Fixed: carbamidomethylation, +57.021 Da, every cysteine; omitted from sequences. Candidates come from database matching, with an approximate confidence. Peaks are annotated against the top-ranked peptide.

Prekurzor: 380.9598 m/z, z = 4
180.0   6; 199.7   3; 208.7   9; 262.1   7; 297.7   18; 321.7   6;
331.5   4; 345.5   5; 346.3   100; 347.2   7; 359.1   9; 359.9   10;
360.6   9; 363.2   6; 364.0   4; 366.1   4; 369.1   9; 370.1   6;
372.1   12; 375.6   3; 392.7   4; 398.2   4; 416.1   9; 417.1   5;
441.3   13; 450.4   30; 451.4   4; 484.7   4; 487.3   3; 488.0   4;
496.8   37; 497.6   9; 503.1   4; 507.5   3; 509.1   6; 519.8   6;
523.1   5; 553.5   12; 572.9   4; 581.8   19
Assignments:
y3 +PSR: 359.1
y4 +G: 416.1
y4++: 208.7
y7++ +RVI: 392.7
y8++ +D: 450.4
b4: 509.1
b6++ +ID: 369.1
b8++ +RV: 496.8
b9++ +I: 553.5
b10++ +G: 581.8
y4-H2O: 398.2
y8-H2O++: 441.3
Putative IDs:
1) LHEEIDRVIGPSR - 0.99
Elemental formula: C65H109N21O21
Calculated monoisotopic mass: 1519.8107 Da
Precursor error: -0.4 ppm
Order not fixed by the main ion series: L1-E4, R7-V8, P11-R13

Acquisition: Protein cleavage by trypsin. Acquired with CID fragmentation. Low-resolution MS/MS; allow 0.5 m/z on fragment masses.